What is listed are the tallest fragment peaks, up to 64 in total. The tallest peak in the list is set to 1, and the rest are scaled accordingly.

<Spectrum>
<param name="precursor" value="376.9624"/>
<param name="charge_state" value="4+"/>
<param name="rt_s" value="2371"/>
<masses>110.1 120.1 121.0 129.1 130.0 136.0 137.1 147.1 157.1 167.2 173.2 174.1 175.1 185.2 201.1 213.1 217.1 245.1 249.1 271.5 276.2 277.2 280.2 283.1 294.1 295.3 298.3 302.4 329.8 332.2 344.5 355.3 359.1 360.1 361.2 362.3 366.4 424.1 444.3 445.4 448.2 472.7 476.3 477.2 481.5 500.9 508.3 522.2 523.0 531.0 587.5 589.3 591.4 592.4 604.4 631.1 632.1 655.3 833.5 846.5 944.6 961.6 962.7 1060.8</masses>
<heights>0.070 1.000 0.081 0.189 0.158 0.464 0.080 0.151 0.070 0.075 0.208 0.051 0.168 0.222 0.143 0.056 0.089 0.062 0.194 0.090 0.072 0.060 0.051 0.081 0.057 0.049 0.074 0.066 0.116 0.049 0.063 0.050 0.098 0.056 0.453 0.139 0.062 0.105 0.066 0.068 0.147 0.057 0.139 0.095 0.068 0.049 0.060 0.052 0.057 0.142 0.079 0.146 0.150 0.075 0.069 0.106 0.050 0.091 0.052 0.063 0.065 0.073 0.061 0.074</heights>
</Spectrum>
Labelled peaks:
y1 147.1
y2 294.1
y4 448.2
y5 604.4
y7 846.5
y7^2+ 424.1
y7^3+ 283.1
y8 961.6
y8^2+ 481.5
y9 1060.8
y9^2+ 531.0
y11^2+ 631.1
b2 245.1
b3 332.2
b4 445.4
y1-18 129.1
y2-18 276.2
a2 217.1
F immonium 120.1
Sequence: FPSLVDNKRPGFK
Probability: 0.99
PTMs: none | Elemental formula: C70H109N19O18 | Error: +0.5 ppm | Share of listed intensity explained: 36% | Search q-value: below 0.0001 | Source protein: Protein kish (TGME49_313530, A0A125YSS4) | Species: Toxoplasma gondii | Neutral mass: 1503.820 Da

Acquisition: Source organism: Toxoplasma gondii. The sample was digested using trypsin. These spectra were measured on Orbitrap Eclipse. MS2 resolution: low (0.5 m/z tolerance).